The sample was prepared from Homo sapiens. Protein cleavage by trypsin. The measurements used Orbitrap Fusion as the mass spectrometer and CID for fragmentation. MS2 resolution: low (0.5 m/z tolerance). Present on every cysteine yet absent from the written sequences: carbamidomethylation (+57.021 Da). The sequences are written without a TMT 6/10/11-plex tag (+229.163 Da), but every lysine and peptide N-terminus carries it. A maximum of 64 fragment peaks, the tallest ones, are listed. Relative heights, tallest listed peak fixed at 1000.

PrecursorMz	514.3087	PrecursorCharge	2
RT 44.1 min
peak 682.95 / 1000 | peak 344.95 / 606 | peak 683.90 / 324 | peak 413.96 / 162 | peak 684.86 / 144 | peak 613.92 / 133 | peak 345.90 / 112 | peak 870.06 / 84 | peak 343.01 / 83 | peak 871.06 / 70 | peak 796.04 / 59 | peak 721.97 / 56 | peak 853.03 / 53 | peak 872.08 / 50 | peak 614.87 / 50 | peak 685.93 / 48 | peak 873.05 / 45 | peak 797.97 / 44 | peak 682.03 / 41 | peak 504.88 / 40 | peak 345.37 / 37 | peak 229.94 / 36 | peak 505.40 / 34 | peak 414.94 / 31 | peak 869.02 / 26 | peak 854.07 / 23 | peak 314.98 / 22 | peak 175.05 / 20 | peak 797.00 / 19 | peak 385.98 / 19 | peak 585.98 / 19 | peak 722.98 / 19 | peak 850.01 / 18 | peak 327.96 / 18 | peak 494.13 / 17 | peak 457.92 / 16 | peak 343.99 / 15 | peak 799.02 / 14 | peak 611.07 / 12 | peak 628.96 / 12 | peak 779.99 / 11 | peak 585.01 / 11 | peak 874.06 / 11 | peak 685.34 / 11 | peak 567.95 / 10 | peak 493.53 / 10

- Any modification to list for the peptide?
  None to report.

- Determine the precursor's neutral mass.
  First m/z − 1.00728, then × 2: 1026.603 Da.

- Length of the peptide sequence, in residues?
  8 amino acid residues.

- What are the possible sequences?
  LAPGDLGR (confidence 95%)

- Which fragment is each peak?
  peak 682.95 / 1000 [b5+] | peak 344.95 / 606 [y3+] | peak 683.90 / 324 [b5+ M+1] | peak 413.96 / 162 [b2+] | peak 684.86 / 144 [?] | peak 613.92 / 133 [y6+] | peak 345.90 / 112 [?] | peak 870.06 / 84 [?] | peak 343.01 / 83 [b1+] | peak 871.06 / 70 [?] | peak 796.04 / 59 [b6+] | peak 721.97 / 56 [?] | peak 853.03 / 53 [b7+] | peak 872.08 / 50 [?] | peak 614.87 / 50 [y6+ M+1] | peak 685.93 / 48 [?] | peak 873.05 / 45 [?] | peak 797.97 / 44 [?] | peak 682.03 / 41 [?] | peak 504.88 / 40 [parent-H2O++] | peak 345.37 / 37 [?] | peak 229.94 / 36 [?] | peak 505.40 / 34 [?] | peak 414.94 / 31 [b2+ M+1] | peak 869.02 / 26 [?] | peak 854.07 / 23 [b7+ M+1] | peak 314.98 / 22 [a1+] | peak 175.05 / 20 [?] | peak 797.00 / 19 [b6+ M+1] | peak 385.98 / 19 [?] | peak 585.98 / 19 [?] | peak 722.98 / 19 [?] | peak 850.01 / 18 [?] | peak 327.96 / 18 [?] | peak 494.13 / 17 [?] | peak 457.92 / 16 [?] | peak 343.99 / 15 [?] | peak 799.02 / 14 [?] | peak 611.07 / 12 [?] | peak 628.96 / 12 [?] | peak 779.99 / 11 [?] | peak 585.01 / 11 [?] | peak 874.06 / 11 [?] | peak 685.34 / 11 [?] | peak 567.95 / 10 [?] | peak 493.53 / 10 [?]